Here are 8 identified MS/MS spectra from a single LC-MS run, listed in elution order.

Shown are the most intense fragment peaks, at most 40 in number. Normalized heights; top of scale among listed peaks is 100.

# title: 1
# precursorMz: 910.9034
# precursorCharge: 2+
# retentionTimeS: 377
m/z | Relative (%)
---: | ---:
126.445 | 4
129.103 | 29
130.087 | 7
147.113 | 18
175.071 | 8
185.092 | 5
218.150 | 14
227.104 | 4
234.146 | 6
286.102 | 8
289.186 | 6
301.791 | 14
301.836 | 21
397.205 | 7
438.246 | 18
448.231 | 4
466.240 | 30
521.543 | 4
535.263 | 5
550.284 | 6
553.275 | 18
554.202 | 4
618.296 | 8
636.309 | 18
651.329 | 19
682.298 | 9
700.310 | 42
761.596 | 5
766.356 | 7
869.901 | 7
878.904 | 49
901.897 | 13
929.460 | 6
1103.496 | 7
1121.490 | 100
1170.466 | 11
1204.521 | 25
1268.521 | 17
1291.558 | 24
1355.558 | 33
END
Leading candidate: LGTGHSM(+15.99)PEEDTSSSAAK, 99%
Formula: C72H117N21O32S | Precursor error: +1.6 ppm | Backbone bonds with an ion: 9 of 17 | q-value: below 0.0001 | Order taken from the database: L1-H5, P8-E10
Assignments:
- 129.10: y1-H2O
- 130.09: y1-NH3
- 147.11: y1
- 175.07: internal-SS
- 218.15: y2
- 227.10: internal-PE
- 289.19: y3
- 438.25: a5
- 448.23: b5-H2O
- 466.24: b5
- 535.26: b6-H2O
- 550.28: y6
- 553.28: b6
- 636.31: b7-CH4SO
- 651.33: y7
- 682.30: b7-H2O
- 700.31: b7
- 766.36: y8
- 878.90: prec-CH4SO²⁺
- 901.90: prec-H2O²⁺
- 1103.50: y11-H2O
- 1121.49: y11
- 1170.47: b11
- 1268.52: y12
- 1291.56: y13-CH4SO
- 1355.56: y13

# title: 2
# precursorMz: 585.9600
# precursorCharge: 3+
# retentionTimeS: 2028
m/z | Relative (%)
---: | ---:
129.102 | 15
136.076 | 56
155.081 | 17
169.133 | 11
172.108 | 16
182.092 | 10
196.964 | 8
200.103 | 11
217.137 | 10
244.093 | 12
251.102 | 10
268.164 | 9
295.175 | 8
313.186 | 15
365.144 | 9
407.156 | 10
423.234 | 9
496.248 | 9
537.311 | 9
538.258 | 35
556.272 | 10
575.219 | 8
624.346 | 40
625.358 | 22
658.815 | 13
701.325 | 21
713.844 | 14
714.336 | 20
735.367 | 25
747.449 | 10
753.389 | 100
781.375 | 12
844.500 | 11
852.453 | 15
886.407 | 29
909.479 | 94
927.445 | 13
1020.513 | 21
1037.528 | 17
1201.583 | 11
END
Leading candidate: QAIQDYQGVESSFRK, 99%
Formula: C76H118N22O26 | Precursor error: -0.3 ppm | Backbone bonds with an ion: 9 of 14 | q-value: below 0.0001 | Order taken from the database: Q1-A2, Q4-D5, S12-K15
Assignments:
- 129.10: y1-H2O
- 136.08: Y immonium
- 172.11: a2
- 182.09: b2-H2O
- 200.10: b2
- 244.09: internal-QD
- 295.18: b3-H2O
- 313.19: b3
- 407.16: internal-QDY
- 423.23: b4-H2O
- 537.31: y4
- 538.26: b5-H2O
- 556.27: b5
- 624.35: y5
- 701.33: b6-H2O
- 735.37: y6-H2O
- 753.39: y6
- 852.45: y7
- 886.41: b8-H2O
- 909.48: y8
- 1020.51: y9-NH3
- 1037.53: y9

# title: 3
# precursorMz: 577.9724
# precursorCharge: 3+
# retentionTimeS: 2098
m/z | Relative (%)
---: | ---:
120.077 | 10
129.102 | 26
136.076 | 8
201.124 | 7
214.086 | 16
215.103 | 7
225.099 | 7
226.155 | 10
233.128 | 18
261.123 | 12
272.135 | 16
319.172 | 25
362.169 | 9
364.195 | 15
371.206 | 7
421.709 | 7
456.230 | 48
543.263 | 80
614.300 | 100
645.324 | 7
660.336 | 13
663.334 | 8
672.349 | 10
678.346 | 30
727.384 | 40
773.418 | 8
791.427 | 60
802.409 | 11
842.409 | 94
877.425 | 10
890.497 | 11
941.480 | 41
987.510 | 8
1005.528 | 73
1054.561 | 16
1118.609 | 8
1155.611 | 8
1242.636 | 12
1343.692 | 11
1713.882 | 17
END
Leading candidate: KPYTSTLVDLASHSGR, 99%
Formula: C75H122N22O25 | Precursor error: +0.1 ppm | Backbone bonds with an ion: 13 of 15 | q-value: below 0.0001 | Order taken from the database: S14-R16
Assignments:
- 136.08: Y immonium
- 215.10: internal-VD
- 225.10: internal-SH
- 226.16: b2
- 233.13: internal-PY-CO
- 261.12: internal-PY
- 272.14: y5²⁺
- 319.17: y3
- 362.17: internal-PYT
- 364.20: y7²⁺
- 371.21: b3-H2O
- 421.71: y8²⁺
- 456.23: y4
- 543.26: y5
- 614.30: y6
- 660.34: b6-H2O
- 663.33: internal-PYTSTL
- 672.35: y13²⁺
- 678.35: b6
- 727.38: y7
- 773.42: b7-H2O
- 791.43: b7
- 802.41: y15²⁺
- 842.41: y8
- 890.50: b8
- 941.48: y9
- 987.51: b9-H2O
- 1005.53: b9
- 1054.56: y10
- 1118.61: b10
- 1155.61: y11
- 1242.64: y12
- 1343.69: y13

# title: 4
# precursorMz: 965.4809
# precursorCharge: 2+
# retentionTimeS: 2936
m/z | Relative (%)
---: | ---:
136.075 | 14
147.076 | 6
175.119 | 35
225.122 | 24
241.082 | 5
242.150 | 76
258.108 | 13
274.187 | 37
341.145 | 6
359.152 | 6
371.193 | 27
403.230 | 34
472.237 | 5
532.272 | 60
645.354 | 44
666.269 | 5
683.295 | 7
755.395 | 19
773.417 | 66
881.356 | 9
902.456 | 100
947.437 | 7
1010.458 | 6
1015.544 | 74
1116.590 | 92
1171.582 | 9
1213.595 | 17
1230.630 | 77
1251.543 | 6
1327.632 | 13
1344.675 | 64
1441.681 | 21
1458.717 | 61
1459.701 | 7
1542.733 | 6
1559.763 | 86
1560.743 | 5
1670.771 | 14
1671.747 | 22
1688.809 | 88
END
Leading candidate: LQETNNNTLEQIEEVR, 99%
Formula: C79H132N24O32 | Precursor error: +1.7 ppm | Backbone bonds with an ion: 14 of 15 | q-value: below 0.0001 | Order taken from the database: L1-Q2
Assignments:
- 175.12: y1
- 225.12: b2-NH3
- 242.15: b2
- 258.11: internal-QE
- 274.19: y2
- 371.19: b3
- 403.23: y3
- 472.24: b4
- 532.27: y4
- 645.35: y5
- 683.30: b6-NH3
- 773.42: y6
- 902.46: y7
- 1015.54: y8
- 1116.59: y9
- 1213.60: y10-NH3
- 1230.63: y10
- 1344.68: y11
- 1441.68: y12-NH3
- 1458.72: y12
- 1542.73: y13-NH3
- 1559.76: y13
- 1688.81: y14

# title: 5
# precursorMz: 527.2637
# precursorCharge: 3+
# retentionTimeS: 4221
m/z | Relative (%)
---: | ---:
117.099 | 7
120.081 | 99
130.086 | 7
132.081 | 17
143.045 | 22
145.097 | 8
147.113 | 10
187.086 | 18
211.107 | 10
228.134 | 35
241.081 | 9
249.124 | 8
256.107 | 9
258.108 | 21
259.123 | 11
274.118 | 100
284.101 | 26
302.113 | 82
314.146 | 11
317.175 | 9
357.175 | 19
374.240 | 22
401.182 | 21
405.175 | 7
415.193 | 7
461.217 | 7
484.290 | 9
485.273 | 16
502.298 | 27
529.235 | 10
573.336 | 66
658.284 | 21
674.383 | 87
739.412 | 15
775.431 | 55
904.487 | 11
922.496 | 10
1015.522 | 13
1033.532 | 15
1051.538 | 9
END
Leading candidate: DWVQEFTTAQNLK, 99%
Formula: C71H106N18O23 | Precursor error: +0.9 ppm | Backbone bonds with an ion: 10 of 12 | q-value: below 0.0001 | Order taken from the database: D1-W2, N11-L12
Assignments:
- 120.08: F immonium
- 130.09: y1-NH3
- 147.11: y1
- 228.13: internal-VQ
- 249.12: internal-FT
- 258.11: internal-QE
- 274.12: a2
- 284.10: b2-H2O
- 302.11: b2
- 314.15: internal-AQN
- 357.18: internal-VQE
- 374.24: y3
- 401.18: b3
- 405.18: internal-QEF
- 415.19: internal-TAQN
- 484.29: y4-H2O
- 485.27: y4-NH3
- 502.30: y4
- 573.34: y5
- 658.28: b5
- 674.38: y6
- 775.43: y7
- 904.49: y8-H2O
- 922.50: y8
- 1033.53: y9-H2O
- 1051.54: y9

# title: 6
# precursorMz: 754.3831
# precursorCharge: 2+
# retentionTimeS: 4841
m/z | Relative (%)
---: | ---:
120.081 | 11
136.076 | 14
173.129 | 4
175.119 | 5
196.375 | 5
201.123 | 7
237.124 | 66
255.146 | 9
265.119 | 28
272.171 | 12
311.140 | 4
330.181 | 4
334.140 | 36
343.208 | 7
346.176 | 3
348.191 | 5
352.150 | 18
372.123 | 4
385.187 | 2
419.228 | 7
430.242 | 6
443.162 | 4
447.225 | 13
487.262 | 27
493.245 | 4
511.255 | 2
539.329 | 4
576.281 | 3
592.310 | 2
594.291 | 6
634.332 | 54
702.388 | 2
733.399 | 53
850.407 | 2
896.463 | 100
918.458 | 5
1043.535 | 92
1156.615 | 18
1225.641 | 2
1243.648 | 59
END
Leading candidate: TYSLFYVFGSAPR, 99%
Formula: C73H102N16O19 | Precursor error: +0.6 ppm | Backbone bonds with an ion: 11 of 12 | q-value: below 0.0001 | Order taken from the database: T1-Y2
Assignments:
- 120.08: F immonium
- 136.08: Y immonium
- 173.13: internal-SL-CO
- 175.12: y1
- 201.12: internal-SL
- 237.12: a2
- 255.15: y2-NH3
- 265.12: b2
- 272.17: y2
- 311.14: internal-FY
- 330.18: internal-SLF-H2O
- 334.14: b3-H2O
- 343.21: y3
- 348.19: internal-SLF
- 352.15: b3
- 430.24: y4
- 447.23: b4-H2O
- 487.26: y5
- 511.26: internal-YSLF
- 594.29: b5-H2O
- 634.33: y6
- 733.40: y7
- 896.46: y8
- 1043.54: y9
- 1156.62: y10
- 1225.64: y11-H2O
- 1243.65: y11

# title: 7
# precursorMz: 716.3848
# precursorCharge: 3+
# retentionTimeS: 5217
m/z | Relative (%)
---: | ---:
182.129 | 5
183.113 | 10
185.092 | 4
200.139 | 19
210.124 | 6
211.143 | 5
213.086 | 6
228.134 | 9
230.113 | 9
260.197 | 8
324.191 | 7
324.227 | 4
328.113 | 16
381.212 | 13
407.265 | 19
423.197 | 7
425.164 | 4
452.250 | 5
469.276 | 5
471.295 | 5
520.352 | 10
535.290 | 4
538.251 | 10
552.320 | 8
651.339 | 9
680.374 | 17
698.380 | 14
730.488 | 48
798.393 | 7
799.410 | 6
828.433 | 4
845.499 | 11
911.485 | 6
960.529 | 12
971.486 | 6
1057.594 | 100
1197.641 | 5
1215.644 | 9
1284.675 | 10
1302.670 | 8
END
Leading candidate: QVLGATQFSGTPDDPIIFLK, 99%
Formula: C99H155N23O30 | Precursor error: +0.7 ppm | Backbone bonds with an ion: 12 of 19 | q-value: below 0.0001 | Order taken from the database: Q1-V2, L3-A5, T6-Q7, G10-T11, P15-I16, L19-K20
Assignments:
- 185.09: internal-PD-CO
- 200.14: a2
- 210.12: b2-H2O
- 211.14: internal-PI
- 213.09: internal-PD
- 228.13: b2
- 230.11: internal-TQ
- 260.20: y2
- 324.19: b3-NH3
- 324.23: internal-PII
- 328.11: internal-PDD
- 381.21: b4-NH3
- 407.27: y3
- 425.16: internal-PDDP
- 452.25: b5-NH3
- 469.28: b5
- 471.30: internal-PIIF
- 520.35: y4
- 538.25: internal-PDDPI
- 552.32: b6-H2O
- 680.37: b7-H2O
- 698.38: b7
- 730.49: y6
- 828.43: b8-NH3
- 845.50: y7
- 960.53: y8
- 971.49: b10-H2O
- 1057.59: y9
- 1197.64: y11-H2O
- 1215.64: y11
- 1284.68: y12-H2O
- 1302.67: y12

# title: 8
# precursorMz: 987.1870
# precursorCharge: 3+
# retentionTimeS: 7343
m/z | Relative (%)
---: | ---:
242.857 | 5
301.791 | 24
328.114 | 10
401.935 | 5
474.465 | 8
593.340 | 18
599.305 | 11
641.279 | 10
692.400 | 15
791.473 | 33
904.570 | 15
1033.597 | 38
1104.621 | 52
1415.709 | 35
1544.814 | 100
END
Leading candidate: NKADAVYAGVDPLTPDDIAEIVVFVATR, 90%
Formula: C133H211N33O43 | Precursor error: +1.8 ppm | Backbone bonds with an ion: 8 of 27 | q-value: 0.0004 | Order taken from the database: N1-V6, Y7-T14, P15-I18, F24-R28
Assignments:
- 328.11: internal-PDD
- 593.34: y5
- 599.31: b6
- 692.40: y6
- 791.47: y7
- 904.57: y8
- 1033.60: y9
- 1104.62: y10
- 1415.71: b14
- 1544.81: y14

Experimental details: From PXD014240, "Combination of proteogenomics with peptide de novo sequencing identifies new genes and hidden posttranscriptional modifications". The sample was taken from Sordaria macrospora. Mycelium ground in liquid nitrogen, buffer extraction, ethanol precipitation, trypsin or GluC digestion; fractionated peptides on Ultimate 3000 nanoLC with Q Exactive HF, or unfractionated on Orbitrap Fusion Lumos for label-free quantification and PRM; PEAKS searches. Conditions of this sample: strain: R19027 (wild type); genotype: wild type; genome: PRJNA391581; material: mycelium; time: 7 days; medium: BMM liquid medium; method: trypsin digestion, pH 8. Digest: trypsin.